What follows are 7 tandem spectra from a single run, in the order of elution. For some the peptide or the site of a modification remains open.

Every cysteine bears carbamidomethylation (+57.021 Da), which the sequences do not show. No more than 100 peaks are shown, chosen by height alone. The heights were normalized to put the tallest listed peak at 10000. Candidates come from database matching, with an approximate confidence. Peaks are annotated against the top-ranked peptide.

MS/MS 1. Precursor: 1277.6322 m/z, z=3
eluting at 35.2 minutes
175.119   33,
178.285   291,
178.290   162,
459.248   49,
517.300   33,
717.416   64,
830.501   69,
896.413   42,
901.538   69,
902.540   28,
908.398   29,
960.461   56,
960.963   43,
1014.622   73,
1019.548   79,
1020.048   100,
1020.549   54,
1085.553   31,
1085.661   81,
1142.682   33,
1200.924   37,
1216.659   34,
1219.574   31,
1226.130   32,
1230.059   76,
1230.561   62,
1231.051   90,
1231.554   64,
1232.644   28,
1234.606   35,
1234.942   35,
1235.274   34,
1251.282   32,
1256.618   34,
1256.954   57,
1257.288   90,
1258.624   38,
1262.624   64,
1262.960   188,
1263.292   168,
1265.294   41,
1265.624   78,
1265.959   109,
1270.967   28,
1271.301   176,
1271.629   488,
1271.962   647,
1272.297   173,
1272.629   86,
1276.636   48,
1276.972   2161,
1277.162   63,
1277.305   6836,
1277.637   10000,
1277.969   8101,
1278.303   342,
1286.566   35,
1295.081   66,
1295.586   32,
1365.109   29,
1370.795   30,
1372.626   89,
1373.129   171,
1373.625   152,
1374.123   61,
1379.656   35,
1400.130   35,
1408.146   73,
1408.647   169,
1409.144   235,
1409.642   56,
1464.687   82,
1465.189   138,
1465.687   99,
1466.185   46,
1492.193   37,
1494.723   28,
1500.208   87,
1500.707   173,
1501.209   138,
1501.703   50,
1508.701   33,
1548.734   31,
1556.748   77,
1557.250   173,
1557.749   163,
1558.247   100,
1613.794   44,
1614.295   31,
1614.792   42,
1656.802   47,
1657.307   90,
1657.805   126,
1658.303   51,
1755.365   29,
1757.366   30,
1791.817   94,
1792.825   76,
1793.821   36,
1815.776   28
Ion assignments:
  175.119 y1
  459.248 y3
  1085.553 y9
  1379.656 y11
  1508.701 y12
  1791.817 y15
  896.413 y15++
  960.461 y16++
  517.300 b5
  717.416 b7
  830.501 b8
  901.538 b9
  1014.622 b10
  1085.661 b11
  1142.682 b12
  1755.365 b32++
  1286.566 y21-H2O++
  1365.109 y23-NH3++
  1400.130 y24-H2O++
  1548.734 y27-H2O++
  1271.629 p-H2O+++
  1277.637 p+++
  902.540 b9 isotope
  960.963 y16++ isotope
  1271.962 p-H2O+++ isotope
  1272.297 p-H2O+++ 2nd isotope
  1272.629 p-H2O+++ 3rd isotope
  1277.969 p+++ isotope
  1278.303 p+++ 2nd isotope
  1792.825 y15 isotope
  1793.821 y15 2nd isotope
Candidate peptides:
  KTSSLSILAIAGVEPYQEKPGEEYMNEAQLAHFR and an aluminium ion in place of three protons (+23.958 Da), position not fixed by the fragments: fairly confident

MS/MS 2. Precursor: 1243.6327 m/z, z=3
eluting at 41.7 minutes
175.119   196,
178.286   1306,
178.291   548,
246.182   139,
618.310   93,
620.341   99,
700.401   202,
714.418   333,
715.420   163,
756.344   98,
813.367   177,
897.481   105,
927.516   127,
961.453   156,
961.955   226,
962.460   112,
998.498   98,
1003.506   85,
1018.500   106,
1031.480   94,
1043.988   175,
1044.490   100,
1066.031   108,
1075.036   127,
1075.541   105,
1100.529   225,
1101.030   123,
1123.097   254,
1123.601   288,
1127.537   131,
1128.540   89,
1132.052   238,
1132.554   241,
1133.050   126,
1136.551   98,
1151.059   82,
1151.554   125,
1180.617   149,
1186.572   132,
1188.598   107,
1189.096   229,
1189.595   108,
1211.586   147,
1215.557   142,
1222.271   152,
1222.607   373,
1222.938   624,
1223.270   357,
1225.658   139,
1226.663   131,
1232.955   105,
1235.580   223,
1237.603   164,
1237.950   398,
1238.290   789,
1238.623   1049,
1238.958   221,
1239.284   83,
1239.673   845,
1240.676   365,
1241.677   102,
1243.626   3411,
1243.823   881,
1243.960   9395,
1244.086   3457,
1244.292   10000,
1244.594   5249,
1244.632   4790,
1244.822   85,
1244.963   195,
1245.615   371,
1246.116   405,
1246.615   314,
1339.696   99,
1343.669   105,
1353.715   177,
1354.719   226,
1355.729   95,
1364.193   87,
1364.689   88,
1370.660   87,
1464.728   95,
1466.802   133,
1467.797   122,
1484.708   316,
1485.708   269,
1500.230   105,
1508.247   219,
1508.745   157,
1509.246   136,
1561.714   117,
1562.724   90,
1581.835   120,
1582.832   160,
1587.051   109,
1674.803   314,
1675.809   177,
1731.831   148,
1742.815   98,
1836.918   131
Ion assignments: nothing assigned
Candidate peptides: none found

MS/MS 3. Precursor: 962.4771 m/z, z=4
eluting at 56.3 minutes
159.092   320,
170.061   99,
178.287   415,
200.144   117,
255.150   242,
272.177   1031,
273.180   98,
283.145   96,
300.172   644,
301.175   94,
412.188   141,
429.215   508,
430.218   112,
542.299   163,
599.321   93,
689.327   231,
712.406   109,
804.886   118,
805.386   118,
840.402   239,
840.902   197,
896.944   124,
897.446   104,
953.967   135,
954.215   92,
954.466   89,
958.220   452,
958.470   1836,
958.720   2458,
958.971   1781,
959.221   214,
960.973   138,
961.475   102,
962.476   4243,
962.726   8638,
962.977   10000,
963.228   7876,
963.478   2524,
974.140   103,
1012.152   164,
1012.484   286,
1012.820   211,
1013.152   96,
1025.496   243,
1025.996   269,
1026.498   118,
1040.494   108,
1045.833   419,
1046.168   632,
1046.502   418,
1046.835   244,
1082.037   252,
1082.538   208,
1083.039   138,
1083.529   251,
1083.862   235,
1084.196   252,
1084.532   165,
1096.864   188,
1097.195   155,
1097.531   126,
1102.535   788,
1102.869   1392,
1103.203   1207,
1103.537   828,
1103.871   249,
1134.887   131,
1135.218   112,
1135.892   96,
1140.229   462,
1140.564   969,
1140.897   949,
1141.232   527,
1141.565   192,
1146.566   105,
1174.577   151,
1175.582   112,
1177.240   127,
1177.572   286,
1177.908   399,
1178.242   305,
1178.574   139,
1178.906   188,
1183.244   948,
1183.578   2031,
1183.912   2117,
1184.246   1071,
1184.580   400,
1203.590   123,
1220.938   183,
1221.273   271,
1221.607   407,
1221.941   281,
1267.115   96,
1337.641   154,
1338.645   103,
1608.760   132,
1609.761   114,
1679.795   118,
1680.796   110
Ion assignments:
  689.327 y5
  1174.577 y9
  1337.641 y10
  1608.760 y12
  804.886 y12++
  1679.795 y13
  840.402 y13++
  896.944 y14++
  1025.496 y16++
  1082.037 y17++
  1267.115 y20++
  1012.152 y24+++
  1045.833 y25+++
  1083.529 y26+++
  1102.535 y27+++
  1140.229 y28+++
  1183.244 y29+++
  1220.938 y30+++
  300.172 b2
  429.215 b3
  542.299 b4
  599.321 b5
  712.406 b6
  272.177 a2
  958.220 p-NH3++++
  962.476 p++++
  159.092 immonium W
  273.180 a2 isotope
  301.175 b2 isotope
  430.218 b3 isotope
  805.386 y12++ isotope
  840.902 y13++ isotope
  897.446 y14++ isotope
  958.470 p-NH3++++ isotope
  958.720 p-NH3++++ 2nd isotope
  958.971 p-NH3++++ 3rd isotope
  962.726 p++++ isotope
  962.977 p++++ 2nd isotope
  963.228 p++++ 3rd isotope
  1012.484 y24+++ isotope
  1012.820 y24+++ 2nd isotope
  1013.152 y24+++ 3rd isotope
  1025.996 y16++ isotope
  1026.498 y16++ 2nd isotope
  1046.168 y25+++ isotope
  1046.502 y25+++ 2nd isotope
  1046.835 y25+++ 3rd isotope
  1082.538 y17++ isotope
  1083.039 y17++ 2nd isotope
  1083.862 y26+++ isotope
  1084.196 y26+++ 2nd isotope
  1084.532 y26+++ 3rd isotope
  1102.869 y27+++ isotope
  1103.203 y27+++ 2nd isotope
  1103.537 y27+++ 3rd isotope
  1140.564 y28+++ isotope
  1140.897 y28+++ 2nd isotope
  1141.232 y28+++ 3rd isotope
  1175.582 y9 isotope
  1183.578 y29+++ isotope
  1183.912 y29+++ 2nd isotope
  1184.246 y29+++ 3rd isotope
  1221.273 y30+++ isotope
  1221.607 y30+++ 2nd isotope
  1221.941 y30+++ 3rd isotope
  1338.645 y10 isotope
  1609.761 y12 isotope
  1680.796 y13 isotope
Candidate peptides:
  WLELGLTDEEKQNQLEQLAE[+14.0157]QYDELKHEFEK: fairly confident
Mods: methylation on E20; Monoisotopic mass: 3845.8636 Da; Precursor error: +4.1 ppm

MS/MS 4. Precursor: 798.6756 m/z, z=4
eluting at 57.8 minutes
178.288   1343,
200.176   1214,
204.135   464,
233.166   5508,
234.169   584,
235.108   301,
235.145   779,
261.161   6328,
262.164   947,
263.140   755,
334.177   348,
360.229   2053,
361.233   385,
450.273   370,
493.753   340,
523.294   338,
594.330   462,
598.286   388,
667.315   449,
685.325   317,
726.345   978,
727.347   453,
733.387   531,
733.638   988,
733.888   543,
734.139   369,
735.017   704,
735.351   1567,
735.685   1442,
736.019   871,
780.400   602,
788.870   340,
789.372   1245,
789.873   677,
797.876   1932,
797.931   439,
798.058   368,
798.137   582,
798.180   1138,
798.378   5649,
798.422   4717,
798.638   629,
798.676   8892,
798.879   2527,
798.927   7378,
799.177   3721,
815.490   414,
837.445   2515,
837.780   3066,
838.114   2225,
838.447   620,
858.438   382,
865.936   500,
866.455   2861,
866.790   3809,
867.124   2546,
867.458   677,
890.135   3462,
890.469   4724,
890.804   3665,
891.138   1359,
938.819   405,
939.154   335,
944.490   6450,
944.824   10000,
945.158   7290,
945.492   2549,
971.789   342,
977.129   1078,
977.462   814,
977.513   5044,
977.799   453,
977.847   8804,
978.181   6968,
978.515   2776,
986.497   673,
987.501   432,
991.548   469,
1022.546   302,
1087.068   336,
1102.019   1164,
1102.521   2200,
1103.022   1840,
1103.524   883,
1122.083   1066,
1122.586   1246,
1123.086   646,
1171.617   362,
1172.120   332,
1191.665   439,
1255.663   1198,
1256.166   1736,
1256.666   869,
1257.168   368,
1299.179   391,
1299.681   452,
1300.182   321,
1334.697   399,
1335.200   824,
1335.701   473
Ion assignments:
  204.135 y2
  450.273 y4
  991.548 y9
  1191.665 y11
  865.936 y16++
  1122.083 y21++
  1171.617 y22++
  1255.663 y24++
  837.445 y24+++
  1299.179 y25++
  866.455 y25+++
  1334.697 y26++
  890.135 y26+++
  944.490 y27+++
  977.513 y28+++
  733.387 y28++++
  261.161 b2
  360.229 b3
  523.294 b4
  594.330 b5
  233.166 a2
  798.422 p++++
  235.108 YA internal
  235.145 VY-CO internal
  263.140 VY internal
  334.177 VYA internal
  234.169 a2 isotope
  262.164 b2 isotope
  361.233 b3 isotope
  733.638 y28++++ isotope
  733.888 y28++++ 2nd isotope
  734.139 y28++++ 3rd isotope
  798.676 p++++ isotope
  798.927 p++++ 2nd isotope
  799.177 p++++ 3rd isotope
  837.780 y24+++ isotope
  838.114 y24+++ 2nd isotope
  838.447 y24+++ 3rd isotope
  866.790 y25+++ isotope
  867.124 y25+++ 2nd isotope
  867.458 y25+++ 3rd isotope
  890.469 y26+++ isotope
  890.804 y26+++ 2nd isotope
  891.138 y26+++ 3rd isotope
  944.824 y27+++ isotope
  945.158 y27+++ 2nd isotope
  945.492 y27+++ 3rd isotope
  977.847 y28+++ isotope
  978.181 y28+++ 2nd isotope
  978.515 y28+++ 3rd isotope
  1122.586 y21++ isotope
  1123.086 y21++ 2nd isotope
  1172.120 y22++ isotope
  1256.166 y24++ isotope
  1256.666 y24++ 2nd isotope
  1257.168 y24++ 3rd isotope
  1299.681 y25++ isotope
  1300.182 y25++ 2nd isotope
  1335.200 y26++ isotope
  1335.701 y26++ 2nd isotope
Candidate peptides:
  FLVYASPAVAEALKGEESHSLAEVEIFVGK picked at isotope +1: confident
Mods: none; Monoisotopic mass: 3189.6598 Da

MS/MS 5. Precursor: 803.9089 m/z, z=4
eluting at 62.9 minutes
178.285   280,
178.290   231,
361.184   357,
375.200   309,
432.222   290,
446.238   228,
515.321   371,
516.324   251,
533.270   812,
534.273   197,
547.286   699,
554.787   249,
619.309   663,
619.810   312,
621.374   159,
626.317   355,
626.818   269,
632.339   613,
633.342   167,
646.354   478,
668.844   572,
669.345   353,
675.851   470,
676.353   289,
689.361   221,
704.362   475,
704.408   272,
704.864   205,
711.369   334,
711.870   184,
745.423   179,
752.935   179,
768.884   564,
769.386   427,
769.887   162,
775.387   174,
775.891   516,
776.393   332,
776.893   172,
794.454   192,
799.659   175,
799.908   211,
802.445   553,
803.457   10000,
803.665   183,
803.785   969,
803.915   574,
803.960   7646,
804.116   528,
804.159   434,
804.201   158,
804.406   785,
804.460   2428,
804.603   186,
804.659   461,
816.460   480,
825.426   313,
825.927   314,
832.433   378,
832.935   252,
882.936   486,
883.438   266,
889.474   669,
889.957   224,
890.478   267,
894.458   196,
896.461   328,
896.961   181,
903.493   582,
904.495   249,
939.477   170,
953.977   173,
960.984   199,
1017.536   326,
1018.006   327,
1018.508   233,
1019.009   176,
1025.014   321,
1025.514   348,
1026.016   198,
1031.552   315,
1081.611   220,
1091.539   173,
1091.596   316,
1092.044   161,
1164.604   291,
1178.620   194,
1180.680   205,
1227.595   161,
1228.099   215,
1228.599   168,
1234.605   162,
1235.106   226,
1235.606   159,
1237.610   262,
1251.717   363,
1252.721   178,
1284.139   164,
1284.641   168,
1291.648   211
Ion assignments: nothing assigned
Candidate peptides: none found

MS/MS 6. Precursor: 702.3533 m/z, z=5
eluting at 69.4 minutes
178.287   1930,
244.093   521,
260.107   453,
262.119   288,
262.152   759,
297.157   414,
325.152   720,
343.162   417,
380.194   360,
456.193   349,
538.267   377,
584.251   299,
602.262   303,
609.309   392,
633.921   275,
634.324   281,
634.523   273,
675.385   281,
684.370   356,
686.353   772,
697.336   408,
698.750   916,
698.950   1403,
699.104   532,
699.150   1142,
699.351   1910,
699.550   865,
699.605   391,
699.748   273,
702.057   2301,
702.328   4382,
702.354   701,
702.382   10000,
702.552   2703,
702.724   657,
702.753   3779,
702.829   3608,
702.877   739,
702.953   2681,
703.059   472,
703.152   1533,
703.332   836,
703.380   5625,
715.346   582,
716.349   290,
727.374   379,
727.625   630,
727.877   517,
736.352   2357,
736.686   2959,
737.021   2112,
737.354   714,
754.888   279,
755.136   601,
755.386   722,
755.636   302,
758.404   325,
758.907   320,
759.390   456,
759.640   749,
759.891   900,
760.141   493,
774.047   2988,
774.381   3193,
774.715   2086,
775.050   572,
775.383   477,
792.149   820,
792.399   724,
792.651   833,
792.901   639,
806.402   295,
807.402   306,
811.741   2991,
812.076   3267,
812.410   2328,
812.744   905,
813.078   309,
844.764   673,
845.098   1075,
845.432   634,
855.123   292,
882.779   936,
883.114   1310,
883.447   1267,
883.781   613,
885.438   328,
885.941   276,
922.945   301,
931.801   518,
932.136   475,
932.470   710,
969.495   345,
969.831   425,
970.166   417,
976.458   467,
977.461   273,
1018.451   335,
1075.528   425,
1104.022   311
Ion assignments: nothing assigned
Candidate peptides: no confident match

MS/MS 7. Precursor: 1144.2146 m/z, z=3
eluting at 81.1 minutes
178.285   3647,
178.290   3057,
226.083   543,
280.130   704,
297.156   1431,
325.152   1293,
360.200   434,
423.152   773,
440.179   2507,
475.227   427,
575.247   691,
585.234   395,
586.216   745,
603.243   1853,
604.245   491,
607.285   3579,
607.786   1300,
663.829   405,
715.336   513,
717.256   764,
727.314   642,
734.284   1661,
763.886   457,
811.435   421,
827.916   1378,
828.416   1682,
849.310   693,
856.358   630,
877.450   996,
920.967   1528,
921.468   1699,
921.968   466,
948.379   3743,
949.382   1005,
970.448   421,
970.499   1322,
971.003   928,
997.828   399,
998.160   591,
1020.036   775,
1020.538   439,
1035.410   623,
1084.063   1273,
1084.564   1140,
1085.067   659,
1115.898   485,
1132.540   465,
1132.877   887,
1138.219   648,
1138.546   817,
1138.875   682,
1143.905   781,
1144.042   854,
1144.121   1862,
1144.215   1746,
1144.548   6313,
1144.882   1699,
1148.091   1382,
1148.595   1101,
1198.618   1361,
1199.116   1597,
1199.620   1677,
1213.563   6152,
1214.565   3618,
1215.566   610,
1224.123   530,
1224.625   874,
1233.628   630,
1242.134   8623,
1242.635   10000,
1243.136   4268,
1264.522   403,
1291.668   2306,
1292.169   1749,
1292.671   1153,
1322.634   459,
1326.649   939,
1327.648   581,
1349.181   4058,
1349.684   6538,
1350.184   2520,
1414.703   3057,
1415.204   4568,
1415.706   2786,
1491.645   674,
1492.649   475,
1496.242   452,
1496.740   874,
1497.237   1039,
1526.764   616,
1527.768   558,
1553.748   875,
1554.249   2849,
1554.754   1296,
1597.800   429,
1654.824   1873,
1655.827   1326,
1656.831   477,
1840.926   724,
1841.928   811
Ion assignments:
  360.200 y3
  475.227 y4
  727.314 y6
  856.358 y7
  1213.563 y10
  607.285 y10++
  1326.649 y11
  663.829 y11++
  1526.764 y13
  763.886 y13++
  1597.800 y14
  1654.824 y15
  827.916 y15++
  877.450 y16++
  1840.926 y17
  920.967 y17++
  970.499 y18++
  1020.036 y19++
  1084.063 y20++
  1148.091 y21++
  1198.618 y22++
  1242.134 y23++
  1291.668 y24++
  1349.181 y25++
  1414.703 y26++
  1496.242 y27++
  1553.748 y28++
  226.083 b2
  325.152 b3
  440.179 b4
  603.243 b5
  734.284 b6
  849.310 b7
  948.379 b8
  1035.410 b9
  1264.522 b11
  1491.645 b13
  1233.628 y23-NH3++
  423.152 b4-NH3
  585.234 b5-H2O
  586.216 b5-NH3
  717.256 b6-NH3
  297.156 a3
  575.247 a5
  1138.219 p-H2O+++
  1144.215 p+++
  604.245 b5 isotope
  607.786 y10++ isotope
  828.416 y15++ isotope
  921.468 y17++ isotope
  921.968 y17++ 2nd isotope
  949.382 b8 isotope
  971.003 y18++ isotope
  1020.538 y19++ isotope
  1084.564 y20++ isotope
  1085.067 y20++ 2nd isotope
  1138.546 p-H2O+++ isotope
  1138.875 p-H2O+++ 2nd isotope
  1144.548 p+++ isotope
  1144.882 p+++ 2nd isotope
  1148.595 y21++ isotope
  1199.116 y22++ isotope
  1199.620 y22++ 2nd isotope
  1214.565 y10 isotope
  1215.566 y10 2nd isotope
  1242.635 y23++ isotope
  1243.136 y23++ 2nd isotope
  1292.169 y24++ isotope
  1292.671 y24++ 2nd isotope
  1327.648 y11 isotope
  1349.684 y25++ isotope
  1350.184 y25++ 2nd isotope
  1415.204 y26++ isotope
  1415.706 y26++ 2nd isotope
  1492.649 b13 isotope
  1496.740 y27++ isotope
  1497.237 y27++ 2nd isotope
  1527.768 y13 isotope
  1554.249 y28++ isotope
  1554.754 y28++ 2nd isotope
  1655.827 y15 isotope
  1656.831 y15 2nd isotope
  1841.928 y17 isotope
Candidate peptides:
  D[-18.0106]QVDYMDVSTQQVVSVGASLIPFLEHDDANR: fairly confident
Mods: dehydration on D1; Monoisotopic mass: 3429.6147 Da; Precursor error: +2.1 ppm

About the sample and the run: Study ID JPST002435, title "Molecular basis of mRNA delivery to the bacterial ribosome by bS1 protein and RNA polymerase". Sample: Escherichia coli. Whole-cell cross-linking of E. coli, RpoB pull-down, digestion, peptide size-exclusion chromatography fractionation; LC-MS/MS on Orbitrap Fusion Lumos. Sample details: fraction: peptide SEC fraction 6. Protease: trypsin. Instrument: Orbitrap Fusion Lumos; fragmentation: HCD.